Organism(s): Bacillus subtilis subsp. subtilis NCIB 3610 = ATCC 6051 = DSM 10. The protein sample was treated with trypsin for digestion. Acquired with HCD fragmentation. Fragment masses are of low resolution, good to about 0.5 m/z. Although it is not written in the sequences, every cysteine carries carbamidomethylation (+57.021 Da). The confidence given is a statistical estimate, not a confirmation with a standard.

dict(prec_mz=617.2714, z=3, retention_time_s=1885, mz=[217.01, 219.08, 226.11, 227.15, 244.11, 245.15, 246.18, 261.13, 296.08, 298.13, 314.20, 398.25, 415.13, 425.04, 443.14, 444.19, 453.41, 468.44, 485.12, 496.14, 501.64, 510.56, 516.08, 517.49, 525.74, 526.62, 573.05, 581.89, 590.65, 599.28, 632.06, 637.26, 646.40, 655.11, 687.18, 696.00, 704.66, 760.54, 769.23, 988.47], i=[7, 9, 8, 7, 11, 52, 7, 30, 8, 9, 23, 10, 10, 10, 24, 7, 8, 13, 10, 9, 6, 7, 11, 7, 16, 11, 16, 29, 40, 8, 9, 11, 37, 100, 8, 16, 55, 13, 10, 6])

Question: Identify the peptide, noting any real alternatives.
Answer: [Gln->pyro-Glu]-QSDEVEEDRFFSHNK, probability 99%

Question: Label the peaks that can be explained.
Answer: 244.11 is y2-NH3 | 261.13 is y2 | 296.08 is b3-H2O | 314.20 is b3 | 398.25 is y3 | 415.13 is a4 | 425.04 is b4-H2O | 443.14 is b4 | 444.19 is b4 M+1 | 468.44 is y7(2+) | 485.12 is y4 | 525.74 is y8(2+) | 590.65 is y9(2+) | 632.06 is y5 | 655.11 is y10(2+) | 704.66 is y11(2+) | 769.23 is y12(2+)

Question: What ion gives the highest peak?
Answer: The identity of the m/z 655.11 peak is y10(2+): the last 10 residues (EEDRFFSHNK), charge 2+.

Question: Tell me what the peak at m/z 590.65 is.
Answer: The peak at m/z 590.65 is y9(2+): the last 9 residues (EDRFFSHNK), charge 2+.

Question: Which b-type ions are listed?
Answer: b3 and b4.

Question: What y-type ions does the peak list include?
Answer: y2, y3, y4, y5, y7, y8, y9, y10, y11 and y12.